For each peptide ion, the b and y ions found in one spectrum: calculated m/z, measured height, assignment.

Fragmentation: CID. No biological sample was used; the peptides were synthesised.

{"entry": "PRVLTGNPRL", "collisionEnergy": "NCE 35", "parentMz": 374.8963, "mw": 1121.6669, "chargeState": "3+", "productMz": [369.716, 385.256, 284.184, 556.320, 385.730, 466.314, 233.660, 499.299, 567.361, 353.230, 193.132, 329.188, 624.383, 312.695, 250.153, 657.368, 254.161, 278.664, 288.203, 496.293, 513.314, 738.426], "int": [100, 64, 18, 17, 16, 13, 10, 10, 10, 9, 8, 8, 8, 7, 5, 5, 4, 4, 2, 2, 2, 2], "ann": ["b7²⁺", "y3", "b5²⁺", "y5", "y7²⁺", "b4", "b4²⁺", "y4", "b5", "b3", "y3²⁺", "y6²⁺", "b6", "b6²⁺", "y4²⁺", "y6", "b2", "y5²⁺", "y2", "b9²⁺", "y9²⁺", "b7"]}

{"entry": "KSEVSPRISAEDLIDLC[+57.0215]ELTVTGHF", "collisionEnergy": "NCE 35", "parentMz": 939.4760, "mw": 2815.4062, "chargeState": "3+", "productMz": [903.457, 1257.641, 1344.663, 763.415, 774.414, 820.928, 877.470, 1178.607, 1291.599, 1063.488, 1078.549, 1176.572, 706.873, 661.330, 897.515, 650.331, 1022.007, 1187.091, 1143.575, 1129.073, 1229.131, 1236.626, 461.214, 916.940, 881.422, 1404.683, 1412.738, 560.283, 957.485, 1184.627, 303.145, 702.845, 784.431, 1326.171, 816.901, 1055.584, 1299.654, 1301.147, 1517.767, 532.247, 1525.822, 360.167, 646.303, 759.387, 984.547, 531.277, 592.817, 628.330, 1016.998, 444.245, 528.296, 1095.049, 1640.849, 345.177, 387.711, 452.232, 492.777, 588.790, 960.456, 1632.794, 392.719], "int": [100, 69, 50, 48, 46, 44, 44, 42, 42, 35, 30, 29, 25, 22, 22, 20, 20, 19, 18, 14, 14, 13, 12, 11, 10, 10, 10, 9, 9, 9, 8, 8, 8, 8, 7, 7, 7, 7, 7, 6, 6, 5, 5, 5, 5, 4, 4, 4, 4, 3, 3, 3, 3, 2, 2, 2, 2, 2, 2, 2, 1], "ann": ["y8", "b23²⁺", "y24²⁺", "b14²⁺", "y7", "b15²⁺", "b16²⁺", "b21²⁺", "y11", "y9", "b19²⁺", "y10", "b13²⁺", "y6", "b8", "b12²⁺", "b18²⁺", "y21²⁺", "y20²⁺", "b20²⁺", "b22²⁺", "y22²⁺", "y4", "y16²⁺", "y15²⁺", "y12", "b13", "y5", "b17²⁺", "b11", "y2", "y12²⁺", "b7", "b24²⁺", "y14²⁺", "b10", "b12", "y23²⁺", "y13", "y9²⁺", "b14", "y3", "y11²⁺", "y13²⁺", "b9", "b5", "b11²⁺", "b6", "y18²⁺", "b4", "b10²⁺", "y19²⁺", "b15", "b3", "y7²⁺", "y8²⁺", "b9²⁺", "y10²⁺", "y17²⁺", "y14", "b7²⁺"]}

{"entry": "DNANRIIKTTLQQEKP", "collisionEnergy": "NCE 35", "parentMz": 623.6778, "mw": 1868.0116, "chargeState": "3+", "productMz": [877.500, 813.434, 797.426, 684.342, 925.521, 748.913, 820.478, 944.505, 513.788, 536.803, 742.409, 843.457, 571.258, 727.938], "int": [100, 43, 35, 10, 10, 8, 8, 8, 5, 5, 5, 5, 2, 2], "ann": ["y15²⁺", "b14²⁺", "b7", "b6", "b8", "b13²⁺", "y14²⁺", "y8", "b9²⁺", "y9²⁺", "y6", "y7", "b5", "y12²⁺"]}

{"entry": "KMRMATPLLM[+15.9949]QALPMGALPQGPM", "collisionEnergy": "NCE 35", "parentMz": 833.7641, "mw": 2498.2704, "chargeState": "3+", "productMz": [986.024, 1127.091, 751.406, 1098.580, 529.244, 998.480, 929.506, 694.864, 595.316, 304.133, 521.799, 642.328, 719.369, 770.387, 816.422, 865.453, 1034.551, 247.111, 465.257, 659.346, 1111.564, 1310.660], "int": [100, 41, 34, 33, 24, 14, 10, 7, 4, 3, 3, 3, 3, 3, 3, 3, 3, 2, 2, 2, 2, 1], "ann": ["b18²⁺", "b21²⁺", "b13²⁺", "b20²⁺", "y5", "y10", "b8", "b12²⁺", "b10²⁺", "y3", "b9²⁺", "y6", "b6", "y8", "b7", "b15²⁺", "b19²⁺", "y2", "b8²⁺", "b11²⁺", "y11", "y13"]}

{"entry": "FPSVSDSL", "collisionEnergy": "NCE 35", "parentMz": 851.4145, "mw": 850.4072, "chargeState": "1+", "productMz": [633.288, 720.320, 704.346, 431.229, 518.261, 520.261, 332.160, 607.293, 421.193, 245.128, 334.161], "int": [100, 43, 33, 18, 15, 13, 10, 6, 5, 4, 1], "ann": ["b6", "b7", "y7", "b4", "b5", "y5", "b3", "y6", "y4", "b2", "y3"]}

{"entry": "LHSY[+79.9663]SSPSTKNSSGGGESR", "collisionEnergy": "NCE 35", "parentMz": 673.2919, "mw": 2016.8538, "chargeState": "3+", "productMz": [884.363, 850.365, 251.150, 632.300, 736.322, 649.290, 840.847, 562.258, 878.862, 262.151, 719.332, 489.734, 641.777, 755.276, 852.329, 505.237, 540.257, 338.182, 581.212, 583.773, 922.378, 939.361, 978.460, 1040.408, 1168.503, 584.755, 685.293, 728.809, 1079.508, 1263.592], "int": [100, 23, 17, 14, 14, 13, 13, 10, 10, 9, 8, 4, 4, 4, 4, 3, 3, 2, 2, 2, 2, 2, 2, 2, 2, 1, 1, 1, 1, 1], "ann": ["y17²⁺", "y9", "b2", "y13²⁺", "y8", "y7", "y16²⁺", "y6", "b17²⁺", "y2", "y15²⁺", "y10²⁺", "b11²⁺", "b6", "b7", "y5", "y11²⁺", "b3", "b4", "y12²⁺", "b18²⁺", "b8", "y10", "b9", "b10", "b10²⁺", "b12²⁺", "b13²⁺", "y11", "y13"]}

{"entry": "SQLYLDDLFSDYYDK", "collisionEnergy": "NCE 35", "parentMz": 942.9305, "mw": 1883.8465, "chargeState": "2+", "productMz": [1280.532, 1393.616, 790.325, 1556.679, 1165.505, 835.383, 1669.763, 1095.536, 588.266, 703.293, 1050.478, 425.203, 605.329, 1460.658, 329.182, 720.356, 492.245, 1297.595, 1182.568, 1623.721, 1738.748, 937.394, 778.843, 899.415, 948.467], "int": [100, 84, 82, 73, 46, 36, 36, 35, 34, 28, 25, 17, 17, 17, 16, 16, 15, 15, 11, 9, 8, 5, 3, 2, 2], "ann": ["y10", "y11", "y6", "y12", "y9", "b7", "y13", "b9", "y4", "y5", "y8", "y3", "b5", "b12", "b3", "b6", "b4", "b11", "b10", "b13", "b14", "y7", "y12²⁺", "y14²⁺", "b8"]}